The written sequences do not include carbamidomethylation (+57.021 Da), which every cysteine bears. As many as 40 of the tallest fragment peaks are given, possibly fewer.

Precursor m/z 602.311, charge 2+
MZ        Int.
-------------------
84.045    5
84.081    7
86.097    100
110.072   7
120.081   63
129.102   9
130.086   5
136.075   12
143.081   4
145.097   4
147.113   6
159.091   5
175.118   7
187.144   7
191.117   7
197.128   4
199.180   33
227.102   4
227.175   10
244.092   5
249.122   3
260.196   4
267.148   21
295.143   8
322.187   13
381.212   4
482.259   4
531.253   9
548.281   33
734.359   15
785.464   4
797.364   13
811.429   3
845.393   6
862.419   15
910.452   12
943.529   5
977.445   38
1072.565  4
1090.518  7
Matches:
  IIDQWPEFR (confidence 0.99)
Calculated monoisotopic mass: 1202.6084 Da; Matched intensity: 69%; Bonds covered: 6 of 8
Ion assignments: 84.045 imm(E-H2O) | 86.097 imm(L/I) | 120.081 imm(F) | 159.091 imm(W) | 175.118 y_1 | 199.180 a_2 | 227.102 internal-PE | 227.175 b_2 | 244.092 internal-DQ | 322.187 y_2 | 531.253 y_4-NH3 | 548.281 y_4 | 734.359 y_5 | 845.393 y_6-NH3 | 862.419 y_6 | 977.445 y_7

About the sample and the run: In terms of species, the sample is from Mytilus edulis. Sample details: material: digestive gland mitochondria; extract: phosphoprotein enrichment; treatment: hypoxia-reoxygenation (10 min anoxia, 15 min reoxygenation). Proteins were subjected to digestion with trypsin. The measurements were made on Q Exactive.